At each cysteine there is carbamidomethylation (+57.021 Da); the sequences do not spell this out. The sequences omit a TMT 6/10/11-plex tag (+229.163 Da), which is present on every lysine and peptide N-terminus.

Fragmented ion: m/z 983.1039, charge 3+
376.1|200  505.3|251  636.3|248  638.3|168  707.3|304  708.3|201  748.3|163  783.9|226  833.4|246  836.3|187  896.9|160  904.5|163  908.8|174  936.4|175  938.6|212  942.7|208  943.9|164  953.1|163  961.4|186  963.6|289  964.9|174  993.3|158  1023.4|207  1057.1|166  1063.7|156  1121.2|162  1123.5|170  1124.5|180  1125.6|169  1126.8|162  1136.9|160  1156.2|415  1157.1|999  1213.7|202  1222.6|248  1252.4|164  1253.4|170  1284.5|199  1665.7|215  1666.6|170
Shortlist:
1. N(+0.98)ADMSEDMQQDAVDCATQAMEK (0.70)
2. NADMSEDMQQDAVDCATQAMEK via the M+1 peak (0.10)
3. another sequence or form (0.20)
Observed mass: 2946.290 Da
Ion assignments for the first candidate:
mz,ion
376.1,y1
505.3,y2
636.3,y3
707.3,y4
748.3,b11++
783.9,b12++
833.4,b13++
936.4,y6
993.3,b7
1057.1,b17++
1121.2,b18++
1124.5,b8
1156.2,b19++
1252.4,b9
1665.7,b13
1666.6,b13 iso1

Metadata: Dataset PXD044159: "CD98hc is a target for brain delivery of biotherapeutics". Derived from Homo sapiens. Protein cleavage by trypsin. The spectra come from Orbitrap Fusion, and fragmentation was by CID. Fragment tolerance: 0.5 m/z.